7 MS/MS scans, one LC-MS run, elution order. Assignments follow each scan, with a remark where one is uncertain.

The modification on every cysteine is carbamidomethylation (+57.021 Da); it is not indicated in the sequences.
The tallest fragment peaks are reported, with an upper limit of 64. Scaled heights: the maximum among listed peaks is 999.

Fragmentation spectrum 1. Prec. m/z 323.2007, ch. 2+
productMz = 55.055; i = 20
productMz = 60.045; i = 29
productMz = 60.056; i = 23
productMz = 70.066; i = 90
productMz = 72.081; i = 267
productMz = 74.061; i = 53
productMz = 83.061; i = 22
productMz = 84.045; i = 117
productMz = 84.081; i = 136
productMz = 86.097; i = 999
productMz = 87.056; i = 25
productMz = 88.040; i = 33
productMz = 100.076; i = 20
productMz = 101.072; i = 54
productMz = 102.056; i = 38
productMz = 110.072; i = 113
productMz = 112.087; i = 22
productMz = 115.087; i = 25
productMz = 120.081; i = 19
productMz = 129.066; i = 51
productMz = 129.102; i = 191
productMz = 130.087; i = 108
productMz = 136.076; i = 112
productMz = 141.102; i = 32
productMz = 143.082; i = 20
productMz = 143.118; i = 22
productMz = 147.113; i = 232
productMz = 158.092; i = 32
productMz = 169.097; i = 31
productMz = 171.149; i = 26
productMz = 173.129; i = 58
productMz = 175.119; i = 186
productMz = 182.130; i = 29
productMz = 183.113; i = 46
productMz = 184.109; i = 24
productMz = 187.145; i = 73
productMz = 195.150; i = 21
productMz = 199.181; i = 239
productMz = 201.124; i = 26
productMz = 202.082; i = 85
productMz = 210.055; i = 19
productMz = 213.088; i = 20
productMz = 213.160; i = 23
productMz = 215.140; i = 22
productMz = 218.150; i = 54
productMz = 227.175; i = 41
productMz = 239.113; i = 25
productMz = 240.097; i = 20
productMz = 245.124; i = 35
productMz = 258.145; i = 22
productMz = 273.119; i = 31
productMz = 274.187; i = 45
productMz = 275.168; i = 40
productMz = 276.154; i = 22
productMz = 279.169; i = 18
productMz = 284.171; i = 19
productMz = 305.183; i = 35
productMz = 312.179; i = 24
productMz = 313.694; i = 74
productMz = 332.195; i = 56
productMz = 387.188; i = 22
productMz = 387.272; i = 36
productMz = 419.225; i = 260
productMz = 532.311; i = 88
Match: LLSGGAK 95%
Molecular formula: C28H52N8O9; Explained intensity: 56%; Precursor neutral mass: 644.387 Da
Peak annotations: 60.045 [immonium S], 84.081 [immonium K-NH3], 86.097 [immonium L/I], 101.072 [int(GA-CO)], 129.066 [int(GA)], 129.102 [y1-H2O], 130.087 [y1-NH3], 147.113 [y1], 199.181 [a2], 201.124 [y2-NH3], 202.082 [int(SGG)], 218.150 [y2], 227.175 [b2], 258.145 [y3-NH3], 273.119 [int(SGGA)], 332.195 [y4], 419.225 [y5], 532.311 [y6]

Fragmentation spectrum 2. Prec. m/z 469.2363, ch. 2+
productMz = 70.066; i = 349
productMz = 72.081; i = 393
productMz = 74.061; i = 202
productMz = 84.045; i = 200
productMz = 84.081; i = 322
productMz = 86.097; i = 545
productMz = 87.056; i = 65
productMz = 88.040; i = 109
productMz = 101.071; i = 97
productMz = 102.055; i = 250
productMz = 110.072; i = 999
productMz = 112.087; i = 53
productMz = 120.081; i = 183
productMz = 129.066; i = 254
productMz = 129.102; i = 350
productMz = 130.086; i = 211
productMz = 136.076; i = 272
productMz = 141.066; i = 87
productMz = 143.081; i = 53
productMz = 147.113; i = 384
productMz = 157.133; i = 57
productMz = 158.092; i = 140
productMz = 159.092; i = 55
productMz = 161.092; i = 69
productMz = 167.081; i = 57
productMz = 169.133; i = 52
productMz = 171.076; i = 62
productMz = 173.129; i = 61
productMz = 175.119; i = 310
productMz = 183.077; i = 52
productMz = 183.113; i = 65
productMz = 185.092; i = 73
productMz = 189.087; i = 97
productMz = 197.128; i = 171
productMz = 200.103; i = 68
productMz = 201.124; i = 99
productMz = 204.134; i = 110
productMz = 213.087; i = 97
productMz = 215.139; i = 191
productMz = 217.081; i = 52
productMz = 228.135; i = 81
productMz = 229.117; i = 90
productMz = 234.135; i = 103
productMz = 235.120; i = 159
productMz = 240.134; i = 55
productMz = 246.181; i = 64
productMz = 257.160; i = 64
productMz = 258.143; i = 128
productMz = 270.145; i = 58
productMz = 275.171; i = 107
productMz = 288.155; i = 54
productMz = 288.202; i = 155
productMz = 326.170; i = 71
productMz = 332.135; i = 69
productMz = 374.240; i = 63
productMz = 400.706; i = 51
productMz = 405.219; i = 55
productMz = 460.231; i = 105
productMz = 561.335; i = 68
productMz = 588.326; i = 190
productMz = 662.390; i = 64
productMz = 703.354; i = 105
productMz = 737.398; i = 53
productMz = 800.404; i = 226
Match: HPDLWNR 60%; none of these 40%
Precursor neutral mass: 936.458 Da
Peak annotations: 70.066 [immonium P], 86.097 [immonium L/I], 87.056 [immonium N], 88.040 [immonium D], 110.072 [immonium H], 112.087 [immonium R-NH3], 158.092 [y1-NH3], 159.092 [immonium W], 175.119 [y1], 235.120 [b2], 326.170 [int(PDL)], 332.135 [b3-H2O], 400.706 [y6^2], 460.231 [precursor-H2O^2], 588.326 [y4], 703.354 [y5], 800.404 [y6]

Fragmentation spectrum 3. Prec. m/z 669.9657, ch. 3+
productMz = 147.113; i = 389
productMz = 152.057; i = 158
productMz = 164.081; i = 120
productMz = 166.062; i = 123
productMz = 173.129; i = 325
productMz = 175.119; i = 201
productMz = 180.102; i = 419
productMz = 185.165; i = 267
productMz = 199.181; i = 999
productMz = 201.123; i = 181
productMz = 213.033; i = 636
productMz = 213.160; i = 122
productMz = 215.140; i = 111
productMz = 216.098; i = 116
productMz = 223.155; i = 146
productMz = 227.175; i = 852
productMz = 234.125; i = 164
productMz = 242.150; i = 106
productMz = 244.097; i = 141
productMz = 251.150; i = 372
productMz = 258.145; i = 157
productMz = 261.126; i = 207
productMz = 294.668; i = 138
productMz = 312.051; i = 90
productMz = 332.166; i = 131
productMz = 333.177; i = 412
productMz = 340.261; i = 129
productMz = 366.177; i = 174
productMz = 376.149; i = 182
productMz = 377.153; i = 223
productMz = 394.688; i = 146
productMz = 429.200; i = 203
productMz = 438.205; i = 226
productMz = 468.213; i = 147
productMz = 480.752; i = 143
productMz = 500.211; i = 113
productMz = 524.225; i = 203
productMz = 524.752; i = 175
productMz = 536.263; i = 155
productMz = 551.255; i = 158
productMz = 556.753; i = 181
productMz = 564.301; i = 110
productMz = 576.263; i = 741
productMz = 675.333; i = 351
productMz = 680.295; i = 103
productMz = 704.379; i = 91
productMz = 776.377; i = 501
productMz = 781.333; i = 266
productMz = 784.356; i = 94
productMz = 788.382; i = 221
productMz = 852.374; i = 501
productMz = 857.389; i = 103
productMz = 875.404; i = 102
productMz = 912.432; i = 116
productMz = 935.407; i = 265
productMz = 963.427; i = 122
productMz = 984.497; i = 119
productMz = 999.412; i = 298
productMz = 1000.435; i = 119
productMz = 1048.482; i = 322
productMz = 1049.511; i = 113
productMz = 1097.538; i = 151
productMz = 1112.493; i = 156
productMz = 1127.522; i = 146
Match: no reliable match
Precursor neutral mass: 2006.875 Da

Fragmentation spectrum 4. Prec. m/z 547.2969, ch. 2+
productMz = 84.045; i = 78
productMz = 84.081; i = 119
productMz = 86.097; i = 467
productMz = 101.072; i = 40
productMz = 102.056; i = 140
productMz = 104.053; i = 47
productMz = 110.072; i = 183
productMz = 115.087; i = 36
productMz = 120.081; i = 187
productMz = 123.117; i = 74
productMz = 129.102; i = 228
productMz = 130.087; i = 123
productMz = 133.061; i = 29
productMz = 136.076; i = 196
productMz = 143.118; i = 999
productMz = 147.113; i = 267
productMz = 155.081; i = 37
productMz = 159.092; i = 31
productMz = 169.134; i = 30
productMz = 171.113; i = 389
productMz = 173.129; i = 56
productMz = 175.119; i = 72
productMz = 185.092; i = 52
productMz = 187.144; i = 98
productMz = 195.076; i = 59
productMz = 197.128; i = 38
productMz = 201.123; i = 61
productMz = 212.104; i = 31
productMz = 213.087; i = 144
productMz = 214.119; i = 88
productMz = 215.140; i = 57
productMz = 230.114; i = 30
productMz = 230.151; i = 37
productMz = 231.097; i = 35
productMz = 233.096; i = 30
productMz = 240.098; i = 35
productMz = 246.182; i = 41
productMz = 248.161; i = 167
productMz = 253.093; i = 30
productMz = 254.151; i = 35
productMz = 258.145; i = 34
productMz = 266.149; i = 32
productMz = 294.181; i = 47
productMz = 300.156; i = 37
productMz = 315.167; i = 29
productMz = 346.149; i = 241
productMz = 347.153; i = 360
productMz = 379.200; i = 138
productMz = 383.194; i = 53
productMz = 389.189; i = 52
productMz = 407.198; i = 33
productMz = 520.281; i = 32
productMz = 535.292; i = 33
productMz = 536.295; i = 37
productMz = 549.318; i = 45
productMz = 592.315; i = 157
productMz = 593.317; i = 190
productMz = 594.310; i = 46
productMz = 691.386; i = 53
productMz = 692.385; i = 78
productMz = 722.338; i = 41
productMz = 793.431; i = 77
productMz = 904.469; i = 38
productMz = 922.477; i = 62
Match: unassigned
Precursor neutral mass: 1092.579 Da

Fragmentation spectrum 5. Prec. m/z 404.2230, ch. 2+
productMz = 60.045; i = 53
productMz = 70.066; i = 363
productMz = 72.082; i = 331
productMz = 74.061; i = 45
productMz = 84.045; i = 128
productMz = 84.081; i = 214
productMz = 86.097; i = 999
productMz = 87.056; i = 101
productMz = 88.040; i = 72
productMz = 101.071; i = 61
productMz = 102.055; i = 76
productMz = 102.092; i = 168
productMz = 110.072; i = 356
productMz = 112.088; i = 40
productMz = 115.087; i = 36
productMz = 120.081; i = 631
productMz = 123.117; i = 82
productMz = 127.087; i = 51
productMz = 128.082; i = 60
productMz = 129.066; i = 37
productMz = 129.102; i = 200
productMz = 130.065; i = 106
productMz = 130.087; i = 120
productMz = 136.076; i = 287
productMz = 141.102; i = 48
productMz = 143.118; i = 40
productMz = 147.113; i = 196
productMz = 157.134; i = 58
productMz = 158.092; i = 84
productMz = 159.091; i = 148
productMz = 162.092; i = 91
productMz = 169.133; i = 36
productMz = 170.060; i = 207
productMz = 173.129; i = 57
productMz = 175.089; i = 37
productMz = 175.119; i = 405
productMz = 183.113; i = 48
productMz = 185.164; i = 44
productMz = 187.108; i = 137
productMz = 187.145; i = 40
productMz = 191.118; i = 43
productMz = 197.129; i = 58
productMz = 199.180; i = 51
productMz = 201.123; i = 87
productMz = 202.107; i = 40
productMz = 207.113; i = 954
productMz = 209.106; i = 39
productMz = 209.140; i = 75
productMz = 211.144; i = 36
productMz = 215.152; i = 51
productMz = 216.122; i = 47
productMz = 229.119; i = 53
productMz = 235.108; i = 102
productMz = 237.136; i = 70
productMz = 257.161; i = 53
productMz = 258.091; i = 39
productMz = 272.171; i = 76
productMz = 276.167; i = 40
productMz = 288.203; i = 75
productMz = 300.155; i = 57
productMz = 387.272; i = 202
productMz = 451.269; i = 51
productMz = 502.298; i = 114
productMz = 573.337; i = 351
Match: SFADLVR 30%; SFADIVR 30%; none of these 40%
Leucine and isoleucine cannot be told apart here.
Precursor neutral mass: 806.431 Da
Peak annotations under the best match: 60.045 [a1], 72.082 [immonium V], 86.097 [immonium L/I], 88.040 [immonium D], 112.088 [immonium R-NH3], 120.081 [immonium F], 158.092 [y1-NH3], 175.119 [y1], 201.123 [int(DL-CO)], 207.113 [a2], 229.119 [int(DL)], 235.108 [b2], 257.161 [y2-NH3], 300.155 [int(ADL)], 387.272 [y3], 502.298 [y4], 573.337 [y5]

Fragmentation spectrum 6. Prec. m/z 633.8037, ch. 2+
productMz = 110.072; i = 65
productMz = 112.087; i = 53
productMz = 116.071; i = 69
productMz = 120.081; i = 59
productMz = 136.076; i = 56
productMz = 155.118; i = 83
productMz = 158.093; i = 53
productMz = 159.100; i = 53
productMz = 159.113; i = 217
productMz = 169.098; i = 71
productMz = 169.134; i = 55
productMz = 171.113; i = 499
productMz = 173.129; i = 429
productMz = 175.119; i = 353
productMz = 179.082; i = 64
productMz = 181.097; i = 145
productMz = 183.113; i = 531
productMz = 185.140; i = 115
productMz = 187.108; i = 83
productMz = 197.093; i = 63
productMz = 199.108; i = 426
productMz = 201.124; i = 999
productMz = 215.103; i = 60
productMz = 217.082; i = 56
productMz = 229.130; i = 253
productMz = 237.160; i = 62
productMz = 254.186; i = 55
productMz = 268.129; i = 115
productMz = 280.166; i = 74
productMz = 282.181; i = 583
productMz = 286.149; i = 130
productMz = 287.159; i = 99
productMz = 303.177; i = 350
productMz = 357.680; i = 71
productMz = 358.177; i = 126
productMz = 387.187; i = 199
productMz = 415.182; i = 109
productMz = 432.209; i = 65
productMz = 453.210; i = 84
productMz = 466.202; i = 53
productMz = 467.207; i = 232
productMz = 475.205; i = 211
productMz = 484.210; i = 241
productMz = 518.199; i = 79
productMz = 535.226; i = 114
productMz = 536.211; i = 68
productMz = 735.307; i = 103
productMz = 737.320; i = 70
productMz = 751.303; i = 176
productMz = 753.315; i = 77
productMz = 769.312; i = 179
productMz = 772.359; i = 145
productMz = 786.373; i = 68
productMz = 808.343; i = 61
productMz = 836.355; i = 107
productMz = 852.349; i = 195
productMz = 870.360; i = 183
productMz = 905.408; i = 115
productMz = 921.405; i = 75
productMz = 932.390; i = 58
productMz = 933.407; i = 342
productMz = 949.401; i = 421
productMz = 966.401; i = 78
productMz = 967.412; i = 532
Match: no reliable match
Precursor neutral mass: 1265.593 Da

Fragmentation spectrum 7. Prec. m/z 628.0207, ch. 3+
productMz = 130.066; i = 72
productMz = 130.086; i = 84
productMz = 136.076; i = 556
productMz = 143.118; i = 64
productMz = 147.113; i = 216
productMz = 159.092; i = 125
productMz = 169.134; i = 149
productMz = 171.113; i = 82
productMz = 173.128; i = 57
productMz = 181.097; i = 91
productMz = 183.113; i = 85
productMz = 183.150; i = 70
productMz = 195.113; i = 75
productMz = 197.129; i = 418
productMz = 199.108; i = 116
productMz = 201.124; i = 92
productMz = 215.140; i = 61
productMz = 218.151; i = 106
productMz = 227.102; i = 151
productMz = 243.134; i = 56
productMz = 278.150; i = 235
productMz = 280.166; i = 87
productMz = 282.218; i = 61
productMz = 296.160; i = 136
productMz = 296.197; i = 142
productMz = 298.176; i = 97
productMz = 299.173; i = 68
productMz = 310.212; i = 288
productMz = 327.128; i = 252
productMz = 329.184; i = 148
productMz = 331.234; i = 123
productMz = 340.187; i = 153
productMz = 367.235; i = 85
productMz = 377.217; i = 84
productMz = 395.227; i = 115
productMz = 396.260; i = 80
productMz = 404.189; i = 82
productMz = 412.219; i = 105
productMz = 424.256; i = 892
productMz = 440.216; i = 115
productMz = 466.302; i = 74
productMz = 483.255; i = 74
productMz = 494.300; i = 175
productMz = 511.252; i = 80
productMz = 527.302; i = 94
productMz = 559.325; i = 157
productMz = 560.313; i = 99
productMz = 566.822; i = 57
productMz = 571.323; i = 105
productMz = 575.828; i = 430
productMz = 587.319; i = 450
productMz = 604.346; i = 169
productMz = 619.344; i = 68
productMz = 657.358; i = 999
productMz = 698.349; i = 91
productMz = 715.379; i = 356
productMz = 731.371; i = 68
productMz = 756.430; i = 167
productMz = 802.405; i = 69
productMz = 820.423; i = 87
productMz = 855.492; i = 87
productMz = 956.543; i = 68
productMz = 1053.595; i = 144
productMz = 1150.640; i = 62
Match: unassigned
Precursor neutral mass: 1881.040 Da

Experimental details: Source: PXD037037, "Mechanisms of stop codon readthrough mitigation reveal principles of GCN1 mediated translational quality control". The study's record names Caenorhabditis elegans and Homo sapiens. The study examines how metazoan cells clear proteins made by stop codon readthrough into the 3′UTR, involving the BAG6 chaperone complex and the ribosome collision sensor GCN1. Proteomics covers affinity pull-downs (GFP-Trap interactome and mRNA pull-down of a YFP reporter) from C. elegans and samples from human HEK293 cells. Proteins were cut into peptides with trypsin. Spectra from Q Exactive HF, fragmentation method HCD.